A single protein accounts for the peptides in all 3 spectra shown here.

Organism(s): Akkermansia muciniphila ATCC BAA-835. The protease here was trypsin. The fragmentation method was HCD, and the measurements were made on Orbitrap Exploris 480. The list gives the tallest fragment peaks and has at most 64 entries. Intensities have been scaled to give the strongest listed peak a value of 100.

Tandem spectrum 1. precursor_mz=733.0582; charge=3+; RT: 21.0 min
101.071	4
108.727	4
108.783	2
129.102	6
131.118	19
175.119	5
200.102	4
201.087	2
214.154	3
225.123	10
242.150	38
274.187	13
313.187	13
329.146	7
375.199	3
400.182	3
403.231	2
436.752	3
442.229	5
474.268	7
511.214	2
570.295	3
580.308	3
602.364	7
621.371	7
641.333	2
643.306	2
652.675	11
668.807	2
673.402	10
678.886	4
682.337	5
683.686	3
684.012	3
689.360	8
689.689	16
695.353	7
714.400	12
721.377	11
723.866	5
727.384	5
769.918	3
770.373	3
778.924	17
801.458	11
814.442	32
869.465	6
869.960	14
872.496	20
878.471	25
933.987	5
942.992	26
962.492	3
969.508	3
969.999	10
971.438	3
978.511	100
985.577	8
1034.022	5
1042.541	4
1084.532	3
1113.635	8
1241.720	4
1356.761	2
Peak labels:
mz,ion
175.119,y1 +R
274.187,y2 +V
403.231,y3 +E
474.268,y4 +A
602.364,y5 +K
673.402,y6 +A
801.458,y7 +Q
872.496,y8 +A
436.752,y8++
985.577,y9 +I
1113.635,y10 +Q
621.371,y11++ +K
1356.761,y12 +D
678.886,y12++
714.400,y13++ +A
778.924,y14++ +E
814.442,y15++ +A
878.471,y16++ +Q
942.992,y17++ +E
978.511,y18++ +A
652.675,y18+++
1042.541,y19++ +Q
242.150,b2 +LQ
313.187,b3 +A
442.229,b4 +E
770.373,b7 +QAE
1084.532,b10 +ADK
962.492,b18++
769.918,y14-H2O++
869.465,y16-H2O++
869.960,y16-NH3++
933.987,y17-H2O++
969.508,y18-H2O++
969.999,y18-NH3++
1034.022,y19-NH3++
225.123,b2-NH3
214.154,a2
727.384,prec-NH3+++
200.102,int. QA
201.087,int. AE
329.146,int. QAE
400.182,int. AEQA
101.071,imm Q
Ranking:
1) LQAEQAEADKQIAQAKAEVR (99%)

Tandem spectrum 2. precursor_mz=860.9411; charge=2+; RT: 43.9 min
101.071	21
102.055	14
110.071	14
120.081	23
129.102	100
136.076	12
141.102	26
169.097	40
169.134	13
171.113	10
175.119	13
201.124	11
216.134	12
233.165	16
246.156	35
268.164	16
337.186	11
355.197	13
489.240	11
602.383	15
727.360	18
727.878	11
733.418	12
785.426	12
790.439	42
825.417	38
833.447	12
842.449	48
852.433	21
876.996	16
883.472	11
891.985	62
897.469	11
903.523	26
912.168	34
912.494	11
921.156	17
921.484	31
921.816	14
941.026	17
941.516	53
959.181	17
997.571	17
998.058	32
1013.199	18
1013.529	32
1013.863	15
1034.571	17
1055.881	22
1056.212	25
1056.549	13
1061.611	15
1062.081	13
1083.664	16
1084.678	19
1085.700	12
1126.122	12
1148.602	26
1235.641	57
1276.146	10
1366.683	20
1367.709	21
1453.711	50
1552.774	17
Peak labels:
mz,ion
602.383,y4
733.418,y5 +M
790.439,y6 +G
903.523,y7 +L
1034.571,y8 +M
1148.602,y9 +N
1235.641,y10 +S
1366.683,y11 +M
1453.711,y12 +S
727.360,y12++
1552.774,y13 +V
825.417,y14++ +P
169.097,b2 +AP
268.164,b3 +V
355.197,b4 +S
129.102,y1-H2O
337.186,b4-H2O
141.102,a2
852.433,prec-NH3++
Ranking:
1) APVSMSNMLGMWLRK (99%)

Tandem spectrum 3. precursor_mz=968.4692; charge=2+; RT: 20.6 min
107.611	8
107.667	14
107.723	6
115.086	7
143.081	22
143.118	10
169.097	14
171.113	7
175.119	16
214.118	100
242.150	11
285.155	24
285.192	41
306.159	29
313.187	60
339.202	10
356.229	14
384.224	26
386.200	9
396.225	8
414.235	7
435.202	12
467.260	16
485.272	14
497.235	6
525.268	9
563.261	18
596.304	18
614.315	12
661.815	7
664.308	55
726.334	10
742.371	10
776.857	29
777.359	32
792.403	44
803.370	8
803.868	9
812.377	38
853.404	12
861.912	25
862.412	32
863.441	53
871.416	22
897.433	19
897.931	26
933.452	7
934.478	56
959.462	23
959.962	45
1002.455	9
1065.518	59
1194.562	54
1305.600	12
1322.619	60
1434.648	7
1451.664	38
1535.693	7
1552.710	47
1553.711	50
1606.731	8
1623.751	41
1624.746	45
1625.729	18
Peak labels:
mz,ion
175.119,y1 +R
306.159,y2 +M
435.202,y3 +E
563.261,y4 +Q
664.308,y5 +T
792.403,y6 +K
863.441,y7 +A
934.478,y8 +A
1065.518,y9 +M
1194.562,y10 +E
1322.619,y11 +Q
661.815,y11++
1451.664,y12 +E
726.334,y12++
1552.710,y13 +T
776.857,y13++
1623.751,y14 +A
812.377,y14++
861.912,y15++ +V
897.433,y16++ +A
143.081,b2 +AA
214.118,b3 +A
313.187,b4 +V
384.224,b5 +A
485.272,b6 +T
614.315,b7 +E
742.371,b8 +Q
871.416,b9 +E
1002.455,b10 +M
1305.600,y11-NH3
1434.648,y12-NH3
1535.693,y13-NH3
1606.731,y14-NH3
803.370,y14-H2O++
803.868,y14-NH3++
467.260,b6-H2O
596.304,b7-H2O
853.404,b9-H2O
115.086,a2
285.192,a4
356.229,a5
959.462,prec-H2O++
959.962,prec-NH3++
143.118,int. AV-CO
171.113,int. AV
242.150,int. AAV
777.359,y13++ isotope
862.412,y15++ isotope
897.931,y16++ isotope
1553.711,y13 isotope
1624.746,y14 isotope
Ranking:
1) AAAVATEQEMAAKTQEMR (99%)

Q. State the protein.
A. Flotillin-like protein FloA (floA, B2UQ16).

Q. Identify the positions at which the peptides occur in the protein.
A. APVSMSNMLGMWLRK (49-63), LQAEQAEADKQIAQAKAEVR (256-275), AAAVATEQEMAAKTQEMR (277-294).

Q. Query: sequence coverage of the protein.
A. Out of 349 residues, 53; that is 15%.